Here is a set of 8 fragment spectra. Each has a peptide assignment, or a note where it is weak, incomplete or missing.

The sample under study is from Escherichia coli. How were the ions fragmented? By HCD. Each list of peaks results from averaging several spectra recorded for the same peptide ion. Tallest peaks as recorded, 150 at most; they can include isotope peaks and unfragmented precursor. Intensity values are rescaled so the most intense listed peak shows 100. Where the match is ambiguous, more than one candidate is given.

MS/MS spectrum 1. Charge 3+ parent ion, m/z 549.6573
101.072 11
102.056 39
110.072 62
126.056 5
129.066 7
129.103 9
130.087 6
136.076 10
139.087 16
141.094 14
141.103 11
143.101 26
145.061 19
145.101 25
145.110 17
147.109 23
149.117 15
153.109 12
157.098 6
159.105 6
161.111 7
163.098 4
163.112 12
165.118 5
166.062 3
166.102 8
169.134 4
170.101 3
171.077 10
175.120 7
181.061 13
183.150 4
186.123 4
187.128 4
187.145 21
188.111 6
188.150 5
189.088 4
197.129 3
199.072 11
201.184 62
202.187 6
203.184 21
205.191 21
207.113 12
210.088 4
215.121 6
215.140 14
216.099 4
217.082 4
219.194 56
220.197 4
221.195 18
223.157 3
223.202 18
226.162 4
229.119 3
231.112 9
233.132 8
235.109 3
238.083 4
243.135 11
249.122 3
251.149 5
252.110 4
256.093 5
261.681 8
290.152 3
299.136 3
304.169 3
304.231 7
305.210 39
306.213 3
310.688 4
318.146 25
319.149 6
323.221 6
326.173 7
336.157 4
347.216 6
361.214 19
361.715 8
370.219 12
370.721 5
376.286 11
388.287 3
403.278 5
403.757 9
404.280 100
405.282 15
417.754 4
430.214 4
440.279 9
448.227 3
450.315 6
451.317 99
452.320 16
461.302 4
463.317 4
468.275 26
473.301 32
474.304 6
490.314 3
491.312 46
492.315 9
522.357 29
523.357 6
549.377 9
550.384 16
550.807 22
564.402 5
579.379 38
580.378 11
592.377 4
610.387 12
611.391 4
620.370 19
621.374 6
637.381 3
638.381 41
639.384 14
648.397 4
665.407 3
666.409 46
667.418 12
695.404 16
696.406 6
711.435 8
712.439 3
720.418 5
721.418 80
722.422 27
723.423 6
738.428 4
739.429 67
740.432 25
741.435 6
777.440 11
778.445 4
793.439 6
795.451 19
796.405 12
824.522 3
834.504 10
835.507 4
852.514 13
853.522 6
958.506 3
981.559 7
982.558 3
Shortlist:
- [iTRAQ8plex]-VSFTIESGAK[iTRAQ8plex] | 99%
Peak annotations:
101.07: GA-CO internal
102.06: E immonium
129.07: GA internal
145.06: SG internal
187.15: TI-CO internal
188.15: TI-CO internal M+1
189.09: ES-CO internal
197.13: TI-H2O internal
199.07: ES-H2O internal
207.11: SF-CO internal
215.14: TI internal
216.10: SGA internal
217.08: ES internal
226.16: y1^2
231.11: FT-H2O internal
235.11: SF internal
243.14: IE internal
249.12: FT internal
261.68: y2^2
305.21: whole tag
306.21: whole tag M+1
318.15: SFT-H2O internal
319.15: SFT-H2O internal M+1
336.16: SFT internal
376.29: a1
404.28: b1
405.28: b1 M+1
451.32: y1
452.32: y1 M+1
463.32: a2
473.30: b2-H2O
474.30: b2-H2O M+1
491.31: b2
492.32: b2 M+1
522.36: y2
523.36: y2 M+1
579.38: y3
580.38: y3 M+1
610.39: a3
611.39: a3 M+1
620.37: b3-H2O
621.37: b3-H2O M+1
638.38: b3
639.38: b3 M+1
648.40: y4-H2O
666.41: y4
667.42: y4 M+1
711.44: a4
712.44: a4 M+1
721.42: b4-H2O
722.42: b4-H2O M+1
723.42: b4-H2O M+2
739.43: b4
740.43: b4 M+1
741.44: b4 M+2
777.44: y5-H2O
778.45: y5-H2O M+1
795.45: y5
824.52: a5
834.50: b5-H2O
835.51: b5-H2O M+1
852.51: b5
853.52: b5 M+1
981.56: b6
982.56: b6 M+1

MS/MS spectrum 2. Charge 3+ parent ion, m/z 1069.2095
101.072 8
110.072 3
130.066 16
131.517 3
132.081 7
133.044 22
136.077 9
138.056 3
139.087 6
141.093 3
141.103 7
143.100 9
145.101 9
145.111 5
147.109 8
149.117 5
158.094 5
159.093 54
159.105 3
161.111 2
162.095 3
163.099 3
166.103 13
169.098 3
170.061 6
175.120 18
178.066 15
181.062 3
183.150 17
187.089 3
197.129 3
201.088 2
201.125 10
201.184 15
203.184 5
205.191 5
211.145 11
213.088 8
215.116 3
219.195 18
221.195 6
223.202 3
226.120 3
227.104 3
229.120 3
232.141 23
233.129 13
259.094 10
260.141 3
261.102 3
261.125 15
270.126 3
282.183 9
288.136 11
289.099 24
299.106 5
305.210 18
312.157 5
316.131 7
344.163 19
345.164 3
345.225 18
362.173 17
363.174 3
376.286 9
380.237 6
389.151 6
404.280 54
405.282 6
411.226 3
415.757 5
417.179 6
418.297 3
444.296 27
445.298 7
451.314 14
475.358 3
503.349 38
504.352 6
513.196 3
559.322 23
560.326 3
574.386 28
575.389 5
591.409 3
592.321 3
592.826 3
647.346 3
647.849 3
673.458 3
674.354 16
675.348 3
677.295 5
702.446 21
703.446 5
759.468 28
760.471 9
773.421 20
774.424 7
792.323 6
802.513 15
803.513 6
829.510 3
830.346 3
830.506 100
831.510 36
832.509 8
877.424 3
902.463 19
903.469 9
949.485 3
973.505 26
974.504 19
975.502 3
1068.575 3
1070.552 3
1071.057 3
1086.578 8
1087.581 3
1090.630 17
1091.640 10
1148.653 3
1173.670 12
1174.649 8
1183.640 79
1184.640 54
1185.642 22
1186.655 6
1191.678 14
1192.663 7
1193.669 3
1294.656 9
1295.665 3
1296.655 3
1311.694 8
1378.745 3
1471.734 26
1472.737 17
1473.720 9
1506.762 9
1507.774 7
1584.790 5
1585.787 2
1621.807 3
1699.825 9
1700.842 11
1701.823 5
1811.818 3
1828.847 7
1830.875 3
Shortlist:
- [iTRAQ8plex]-VVAQGAPYTWEN[Deamidated]LC[Carbamidomethyl]QPLAEVDDVLGR | 99%
Peak annotations:
101.07: Q immonium
133.04: C(cam) immonium
136.08: Y immonium
141.10: AP-CO internal
158.09: y1-NH3
159.09: W immonium
169.10: AP internal
175.12: y1
183.15: PL-CO internal
201.09: AE internal
201.13: N[Deamidated]L-CO internal
211.15: PL internal
215.12: y2-NH3
226.12: QP internal
229.12: N[Deamidated]L internal
232.14: y2
233.13: PY-CO internal
260.14: TW-CO internal
261.10: C[Carbamidomethyl]Q-CO internal
261.13: PY internal
270.13: TW-H2O internal
282.18: PLA internal
288.14: TW internal
289.10: C[Carbamidomethyl]Q internal
305.21: whole tag
316.13: WE internal
344.16: PYT-H2O internal
345.16: PYT-H2O internal M+1
345.23: y3
362.17: PYT internal
363.17: PYT internal M+1
376.29: a1
389.15: N[Deamidated]LC[Carbamidomethyl] internal
404.28: b1
405.28: b1 M+1
411.23: PLAE internal
417.18: TWE internal
444.30: y4
445.30: y4 M+1
475.36: a2
503.35: b2
504.35: b2 M+1
559.32: y5
560.33: y5 M+1
574.39: b3
575.39: b3 M+1
592.32: y11^2
592.83: y11^2 M+1
647.35: y12-H2O^2
647.85: y12-NH3^2
674.35: y6
675.35: y6 M+1
677.30: PYTWE internal
702.45: b4
703.45: b4 M+1
759.47: b5
760.47: b5 M+1
773.42: y7
774.42: y7 M+1
792.32: PYTWEN[Deamidated] internal
802.51: a6
803.51: a6 M+1
830.51: b6
831.51: b6 M+1
832.51: b6 M+2
902.46: y8
903.47: y8 M+1
973.51: y9
974.50: y9 M+1
975.50: y9 M+2
1086.58: y10
1087.58: y10 M+1
1090.63: b8
1091.64: b8 M+1
1173.67: b9-H2O
1174.65: b9-NH3
1183.64: y11
1184.64: y11 M+1
1185.64: y11 M+2
1186.66: y11 M+3
1191.68: b9
1192.66: b9 M+1
1193.67: b9 M+2
1294.66: y12-NH3
1295.67: y12-NH3 M+1
1296.66: y12-NH3 M+2
1311.69: y12
1471.73: y13
1472.74: y13 M+1
1473.72: y13 M+2
1506.76: b11
1507.77: b11 M+1
1584.79: y14
1585.79: y14 M+1
1621.81: b12
1699.83: y15
1700.84: y15 M+1
1701.82: y15 M+2
1811.82: y16-NH3
1828.85: y16

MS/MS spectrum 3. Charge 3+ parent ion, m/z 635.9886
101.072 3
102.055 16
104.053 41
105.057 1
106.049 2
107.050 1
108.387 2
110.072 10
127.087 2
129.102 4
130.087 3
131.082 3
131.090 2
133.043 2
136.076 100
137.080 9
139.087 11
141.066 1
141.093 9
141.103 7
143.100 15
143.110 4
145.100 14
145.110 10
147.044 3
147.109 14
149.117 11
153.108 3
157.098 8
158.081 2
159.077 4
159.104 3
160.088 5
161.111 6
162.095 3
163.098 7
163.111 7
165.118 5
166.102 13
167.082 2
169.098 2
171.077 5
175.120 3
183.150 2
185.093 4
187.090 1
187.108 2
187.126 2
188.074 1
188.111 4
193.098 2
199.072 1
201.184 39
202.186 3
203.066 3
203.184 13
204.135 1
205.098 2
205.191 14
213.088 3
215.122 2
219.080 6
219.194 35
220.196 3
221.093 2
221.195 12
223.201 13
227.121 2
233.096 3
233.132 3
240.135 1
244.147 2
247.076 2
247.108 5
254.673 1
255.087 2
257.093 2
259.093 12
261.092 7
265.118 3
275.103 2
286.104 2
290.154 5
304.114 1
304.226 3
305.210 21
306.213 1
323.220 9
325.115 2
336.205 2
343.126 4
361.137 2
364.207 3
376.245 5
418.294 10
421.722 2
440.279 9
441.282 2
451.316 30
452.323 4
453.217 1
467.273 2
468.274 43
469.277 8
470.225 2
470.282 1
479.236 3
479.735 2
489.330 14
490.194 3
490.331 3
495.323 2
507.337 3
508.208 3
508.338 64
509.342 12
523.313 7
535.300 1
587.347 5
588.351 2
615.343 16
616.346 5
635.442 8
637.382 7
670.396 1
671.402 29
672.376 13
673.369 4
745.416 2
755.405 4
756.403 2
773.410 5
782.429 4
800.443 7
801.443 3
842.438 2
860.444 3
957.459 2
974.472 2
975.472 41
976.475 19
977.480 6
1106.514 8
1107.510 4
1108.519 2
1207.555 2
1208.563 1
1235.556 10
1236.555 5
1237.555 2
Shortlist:
- [iTRAQ8plex]-YFGTSDMEYGK[iTRAQ8plex] | 99%
Peak annotations:
102.06: E immonium
104.05: M immonium
105.06: M immonium M+1
131.08: GT-CO internal
136.08: Y immonium
137.08: Y immonium M+1
141.07: GT-H2O internal
159.08: GT internal
193.10: YG-CO internal
203.07: SD internal
205.10: FG internal
219.08: DM-CO internal
221.09: YG internal
233.10: ME-CO internal
247.08: DM internal
254.67: y2^2
261.09: ME internal
286.10: TSD-H2O internal
304.11: TSD internal
305.21: whole tag
306.21: whole tag M+1
336.21: y3^2
361.14: GTSD internal
440.28: a1
441.28: a1 M+1
451.32: y1
452.32: y1 M+1
468.27: b1
469.28: b1 M+1
470.28: b1 M+2
490.33: y2-H2O
508.34: y2
509.34: y2 M+1
587.35: a2
588.35: a2 M+1
615.34: b2
616.35: b2 M+1
671.40: y3
745.42: a4
755.41: b4-H2O
756.40: b4-H2O M+1
773.41: b4
782.43: y4-H2O
800.44: y4
801.44: y4 M+1
842.44: b5-H2O
860.44: b5
957.46: b6-H2O
975.47: b6
976.48: b6 M+1
977.48: b6 M+2
1106.51: b7
1107.51: b7 M+1
1108.52: b7 M+2
1207.56: a8
1208.56: a8 M+1
1235.56: b8
1236.56: b8 M+1
1237.56: b8 M+2

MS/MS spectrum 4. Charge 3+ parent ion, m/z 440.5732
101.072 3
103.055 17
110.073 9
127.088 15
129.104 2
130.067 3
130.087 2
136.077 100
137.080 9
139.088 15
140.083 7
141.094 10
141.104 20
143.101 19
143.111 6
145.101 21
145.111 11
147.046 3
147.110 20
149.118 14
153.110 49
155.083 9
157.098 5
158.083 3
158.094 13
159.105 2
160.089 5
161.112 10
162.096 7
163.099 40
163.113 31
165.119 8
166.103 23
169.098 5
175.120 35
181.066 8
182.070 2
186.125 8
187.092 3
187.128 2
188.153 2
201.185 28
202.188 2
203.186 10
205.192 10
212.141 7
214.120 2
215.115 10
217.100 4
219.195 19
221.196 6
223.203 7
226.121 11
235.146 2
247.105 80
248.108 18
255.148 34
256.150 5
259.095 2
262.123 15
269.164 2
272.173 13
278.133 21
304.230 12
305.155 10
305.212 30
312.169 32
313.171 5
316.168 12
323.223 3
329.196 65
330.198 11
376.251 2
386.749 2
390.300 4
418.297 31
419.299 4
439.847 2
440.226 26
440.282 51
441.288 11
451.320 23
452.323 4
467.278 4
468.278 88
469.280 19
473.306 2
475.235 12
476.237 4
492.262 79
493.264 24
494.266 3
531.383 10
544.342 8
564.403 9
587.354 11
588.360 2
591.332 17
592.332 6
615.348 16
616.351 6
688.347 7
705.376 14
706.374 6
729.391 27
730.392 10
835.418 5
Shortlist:
- [iTRAQ8plex]-YFNVYGPR | 99%
Peak annotations:
127.09: GP-CO internal
136.08: Y immonium
137.08: Y immonium M+1
155.08: GP internal
158.09: y1-NH3
175.12: y1
186.13: NV-CO internal
187.13: NV-CO internal M+1
214.12: NV internal
255.15: y2-NH3
256.15: y2-NH3 M+1
262.12: FN internal
272.17: y2
305.21: whole tag
312.17: y3-NH3
313.17: y3-NH3 M+1
329.20: y3
330.20: y3 M+1
468.28: b1
469.28: b1 M+1
475.24: y4-NH3
476.24: y4-NH3 M+1
492.26: y4
493.26: y4 M+1
494.27: y4 M+2
587.35: a2
588.36: a2 M+1
591.33: y5
592.33: y5 M+1
615.35: b2
616.35: b2 M+1
688.35: y6-NH3
705.38: y6
706.37: y6 M+1
729.39: b3
730.39: b3 M+1
835.42: y7-NH3

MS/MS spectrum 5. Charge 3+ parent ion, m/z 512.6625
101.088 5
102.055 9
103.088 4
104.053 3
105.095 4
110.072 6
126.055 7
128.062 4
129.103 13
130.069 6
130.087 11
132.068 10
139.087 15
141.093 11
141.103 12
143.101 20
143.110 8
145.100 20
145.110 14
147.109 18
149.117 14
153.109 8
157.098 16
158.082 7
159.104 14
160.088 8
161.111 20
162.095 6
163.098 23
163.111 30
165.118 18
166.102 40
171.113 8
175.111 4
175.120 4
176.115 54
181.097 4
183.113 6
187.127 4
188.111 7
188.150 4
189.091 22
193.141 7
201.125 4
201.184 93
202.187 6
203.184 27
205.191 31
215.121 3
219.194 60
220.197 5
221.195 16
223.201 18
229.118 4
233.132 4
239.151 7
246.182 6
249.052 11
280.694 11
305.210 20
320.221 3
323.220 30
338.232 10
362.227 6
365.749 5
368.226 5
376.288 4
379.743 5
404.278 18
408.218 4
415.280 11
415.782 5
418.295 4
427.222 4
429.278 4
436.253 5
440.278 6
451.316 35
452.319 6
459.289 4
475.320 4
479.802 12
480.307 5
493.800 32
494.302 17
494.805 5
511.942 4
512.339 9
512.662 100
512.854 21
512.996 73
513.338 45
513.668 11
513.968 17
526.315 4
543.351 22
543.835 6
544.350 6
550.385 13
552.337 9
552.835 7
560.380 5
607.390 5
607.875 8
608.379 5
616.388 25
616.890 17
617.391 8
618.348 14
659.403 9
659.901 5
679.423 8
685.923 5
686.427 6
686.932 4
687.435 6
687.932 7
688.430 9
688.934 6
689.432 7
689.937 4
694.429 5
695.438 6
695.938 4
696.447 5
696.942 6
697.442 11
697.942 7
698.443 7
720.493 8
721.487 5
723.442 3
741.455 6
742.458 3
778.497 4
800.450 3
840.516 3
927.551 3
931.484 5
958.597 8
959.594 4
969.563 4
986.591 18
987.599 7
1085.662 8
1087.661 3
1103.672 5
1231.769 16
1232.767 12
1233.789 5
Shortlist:
- [iTRAQ8plex]-VRPTVEVK[iTRAQ8plex] | 99%
Peak annotations:
102.06: E immonium
280.69: b2^2
305.21: whole tag
376.29: a1
379.74: b4^2
404.28: b1
429.28: b5^2
440.28: y5^2
451.32: y1
452.32: y1 M+1
479.80: y6-H2O^2
480.31: y6-H2O^2 M+1
493.80: b6^2
494.30: b6^2 M+1
494.81: b6^2 M+2
512.66: parent^3
513.00: parent^3 M+1
513.34: parent^3 M+2
513.67: parent^3 M+3
550.39: y2
560.38: b2
679.42: y3
741.46: b4-NH3
742.46: b4-NH3 M+1
778.50: y4
840.52: b5-NH3
958.60: y6-H2O
959.59: y6-H2O M+1
969.56: b6-NH3
986.59: b6
987.60: b6 M+1
1085.66: b7

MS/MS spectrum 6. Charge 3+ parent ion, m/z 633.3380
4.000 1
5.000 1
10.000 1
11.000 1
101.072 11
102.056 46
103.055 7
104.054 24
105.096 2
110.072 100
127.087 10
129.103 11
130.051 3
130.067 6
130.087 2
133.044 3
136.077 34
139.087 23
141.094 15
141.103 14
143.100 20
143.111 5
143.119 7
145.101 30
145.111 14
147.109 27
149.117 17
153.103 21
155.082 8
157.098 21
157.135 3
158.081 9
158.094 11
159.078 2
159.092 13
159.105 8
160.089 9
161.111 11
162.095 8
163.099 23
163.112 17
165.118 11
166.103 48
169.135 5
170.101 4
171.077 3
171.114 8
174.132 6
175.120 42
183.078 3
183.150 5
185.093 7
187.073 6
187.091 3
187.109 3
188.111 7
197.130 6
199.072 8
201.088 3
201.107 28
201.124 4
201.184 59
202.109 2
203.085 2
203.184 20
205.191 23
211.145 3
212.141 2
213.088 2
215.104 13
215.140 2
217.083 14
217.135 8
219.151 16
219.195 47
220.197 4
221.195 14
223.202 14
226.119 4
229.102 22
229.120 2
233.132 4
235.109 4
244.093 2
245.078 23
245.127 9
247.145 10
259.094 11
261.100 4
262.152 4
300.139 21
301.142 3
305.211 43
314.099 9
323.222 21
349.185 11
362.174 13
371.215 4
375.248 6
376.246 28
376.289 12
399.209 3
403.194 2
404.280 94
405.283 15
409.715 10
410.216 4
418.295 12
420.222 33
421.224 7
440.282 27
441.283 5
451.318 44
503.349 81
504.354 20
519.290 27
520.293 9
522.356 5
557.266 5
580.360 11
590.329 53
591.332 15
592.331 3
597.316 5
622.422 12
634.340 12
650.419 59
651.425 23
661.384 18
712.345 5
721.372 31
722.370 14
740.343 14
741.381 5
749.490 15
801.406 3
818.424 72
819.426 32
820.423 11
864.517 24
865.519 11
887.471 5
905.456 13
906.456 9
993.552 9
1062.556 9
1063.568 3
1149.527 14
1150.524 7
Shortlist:
- [iTRAQ8plex]-VVFVDESPMAVASSR | 99%
Peak annotations:
102.06: E immonium
104.05: M immonium
158.09: y1-NH3
175.12: y1
245.13: y2-NH3
262.15: y2
300.14: PMA internal
301.14: PMA internal M+1
305.21: whole tag
349.19: y3
362.17: FVD internal
376.29: a1
399.21: PMAV internal
403.19: y4-NH3
404.28: b1
405.28: b1 M+1
409.72: y8^2
410.22: y8^2 M+1
420.22: y4
421.22: y4 M+1
503.35: b2
504.35: b2 M+1
519.29: y5
520.29: y5 M+1
590.33: y6
591.33: y6 M+1
592.33: y6 M+2
622.42: a3
650.42: b3
651.43: b3 M+1
721.37: y7
722.37: y7 M+1
749.49: b4
818.42: y8
819.43: y8 M+1
820.42: y8 M+2
864.52: b5
865.52: b5 M+1
905.46: y9
906.46: y9 M+1
993.55: b6
1149.53: y11
1150.52: y11 M+1

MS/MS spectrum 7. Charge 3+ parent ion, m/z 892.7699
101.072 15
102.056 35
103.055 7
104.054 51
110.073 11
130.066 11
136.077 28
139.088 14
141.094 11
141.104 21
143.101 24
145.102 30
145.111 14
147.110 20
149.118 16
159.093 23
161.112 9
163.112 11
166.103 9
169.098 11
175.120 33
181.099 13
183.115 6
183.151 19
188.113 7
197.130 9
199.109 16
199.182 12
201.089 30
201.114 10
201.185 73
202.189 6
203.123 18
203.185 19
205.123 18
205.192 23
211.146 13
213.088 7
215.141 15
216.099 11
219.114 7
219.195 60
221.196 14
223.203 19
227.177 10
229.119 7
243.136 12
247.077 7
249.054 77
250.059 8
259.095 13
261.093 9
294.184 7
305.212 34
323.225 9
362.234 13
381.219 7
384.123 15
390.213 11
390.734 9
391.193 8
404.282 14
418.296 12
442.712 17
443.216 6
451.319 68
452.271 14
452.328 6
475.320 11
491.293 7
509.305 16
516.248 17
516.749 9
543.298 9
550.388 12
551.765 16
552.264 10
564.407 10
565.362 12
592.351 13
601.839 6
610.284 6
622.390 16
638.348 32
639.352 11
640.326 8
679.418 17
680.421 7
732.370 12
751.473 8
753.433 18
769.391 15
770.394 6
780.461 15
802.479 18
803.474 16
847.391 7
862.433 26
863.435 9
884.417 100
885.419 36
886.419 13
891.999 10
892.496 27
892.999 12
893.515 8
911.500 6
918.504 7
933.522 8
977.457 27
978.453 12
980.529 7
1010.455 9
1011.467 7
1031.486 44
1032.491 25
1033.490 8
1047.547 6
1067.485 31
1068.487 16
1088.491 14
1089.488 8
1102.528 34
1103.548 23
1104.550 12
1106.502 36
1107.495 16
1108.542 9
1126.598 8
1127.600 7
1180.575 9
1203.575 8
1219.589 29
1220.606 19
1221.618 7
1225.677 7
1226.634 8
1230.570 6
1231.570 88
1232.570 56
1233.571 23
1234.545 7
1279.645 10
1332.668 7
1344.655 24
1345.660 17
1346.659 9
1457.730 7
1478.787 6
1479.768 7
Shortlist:
- [iTRAQ8plex]-WTPIMSTVM[Oxidation]EIGYDNVESQR | 80%
- [iTRAQ8plex]-WTPIM[Oxidation]STVMEIGYDNVESQR | 10%
Peak annotations (top candidate):
101.07: Q immonium
102.06: E immonium
104.05: M immonium
136.08: Y immonium
159.09: W immonium
175.12: y1
305.21: whole tag
390.21: y3
491.29: b1
592.35: b2
732.37: y6
802.48: b4
803.47: b4 M+1
847.39: y7
933.52: b5
1010.46: y8
1011.47: y8 M+1
1067.49: y9
1068.49: y9 M+1
1180.58: y10

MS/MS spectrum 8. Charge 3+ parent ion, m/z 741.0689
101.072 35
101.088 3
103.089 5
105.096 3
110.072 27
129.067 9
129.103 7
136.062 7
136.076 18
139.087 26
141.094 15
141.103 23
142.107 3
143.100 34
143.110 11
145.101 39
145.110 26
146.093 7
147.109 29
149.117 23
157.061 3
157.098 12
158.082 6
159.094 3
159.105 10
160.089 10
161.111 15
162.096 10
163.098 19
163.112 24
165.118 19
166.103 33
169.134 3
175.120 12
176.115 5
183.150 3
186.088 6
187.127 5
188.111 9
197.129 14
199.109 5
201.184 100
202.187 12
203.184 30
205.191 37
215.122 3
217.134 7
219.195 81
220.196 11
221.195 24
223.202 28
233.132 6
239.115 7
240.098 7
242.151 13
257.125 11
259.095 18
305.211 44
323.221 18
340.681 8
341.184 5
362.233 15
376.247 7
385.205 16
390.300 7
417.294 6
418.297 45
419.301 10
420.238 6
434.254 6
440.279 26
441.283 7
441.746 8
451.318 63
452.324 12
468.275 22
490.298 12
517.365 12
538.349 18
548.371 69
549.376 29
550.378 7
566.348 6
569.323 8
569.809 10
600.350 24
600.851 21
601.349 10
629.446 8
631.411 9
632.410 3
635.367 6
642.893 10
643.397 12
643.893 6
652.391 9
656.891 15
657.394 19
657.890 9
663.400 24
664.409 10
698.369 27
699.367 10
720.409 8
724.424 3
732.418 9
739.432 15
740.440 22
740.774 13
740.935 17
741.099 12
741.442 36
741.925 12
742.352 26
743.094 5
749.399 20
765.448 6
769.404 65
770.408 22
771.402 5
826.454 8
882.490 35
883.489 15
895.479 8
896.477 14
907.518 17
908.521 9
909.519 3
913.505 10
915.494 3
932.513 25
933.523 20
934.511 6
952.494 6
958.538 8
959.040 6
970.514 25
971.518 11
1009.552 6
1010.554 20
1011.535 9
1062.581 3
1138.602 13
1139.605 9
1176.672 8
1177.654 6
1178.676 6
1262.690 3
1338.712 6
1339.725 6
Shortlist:
- [iTRAQ8plex]-YTEALQQIGSSSNSK[iTRAQ8plex] | 99%
Peak annotations:
101.07: Q immonium
136.08: Y immonium
305.21: whole tag
440.28: a1
441.28: a1 M+1
451.32: y1
452.32: y1 M+1
468.28: b1
538.35: y2
569.32: b2
635.37: y3-NH3
652.39: y3
698.37: b3
699.37: b3 M+1
739.43: y4
769.40: b4
770.41: b4 M+1
771.40: b4 M+2
826.45: y5
882.49: b5
883.49: b5 M+1
895.48: y6-H2O
896.48: y6-NH3
913.51: y6
952.49: y7-H2O
970.51: y7
971.52: y7 M+1
1010.55: b6
1138.60: b7
1139.61: b7 M+1
1339.73: y10